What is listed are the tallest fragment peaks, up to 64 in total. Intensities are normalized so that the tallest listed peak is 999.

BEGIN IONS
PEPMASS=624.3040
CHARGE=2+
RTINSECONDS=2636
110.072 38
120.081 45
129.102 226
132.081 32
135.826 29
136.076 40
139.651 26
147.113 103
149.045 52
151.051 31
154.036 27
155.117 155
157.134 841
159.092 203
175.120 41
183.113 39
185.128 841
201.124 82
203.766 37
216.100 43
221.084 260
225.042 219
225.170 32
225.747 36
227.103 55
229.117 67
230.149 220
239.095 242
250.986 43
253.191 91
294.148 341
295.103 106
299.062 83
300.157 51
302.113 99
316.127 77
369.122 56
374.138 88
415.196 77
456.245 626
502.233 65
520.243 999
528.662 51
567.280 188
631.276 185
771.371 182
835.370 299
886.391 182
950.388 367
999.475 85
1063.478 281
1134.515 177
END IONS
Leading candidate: IAIDWEPEM[Oxidation]K 99%
Modifications: oxidation on M9
Elemental formula: C56H86N12O18S
Theoretical neutral mass: 1246.5904 Da
Intensity explained: 77%
Protein match: Ubiquitin carboxyl-terminal hydrolase 11 (USP11, P51784)
Location: 743-752
Organism: Homo sapiens
Explained peaks:
147.11  y1
294.15  y2
520.24  y4
835.37  y6
950.39  y7
1063.48  y8
1134.52  y9
185.13  b2
129.10  y1-H2O
230.15  y2-CH4SO
456.25  y4-CH4SO
502.23  y4-H2O
631.28  y5-H2O
771.37  y6-CH4SO
886.39  y7-CH4SO
999.48  y8-CH4SO
157.13  a2
201.12  int. ID-CO
227.10  int. EP
229.12  int. ID
300.16  int. AID
302.11  int. DW
316.13  int. WE
374.14  int. PEM[Oxidation]
415.20  int. IDW
159.09  immonium W

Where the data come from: The sample originates from Homo sapiens. Spectra were acquired by HCD fragmentation.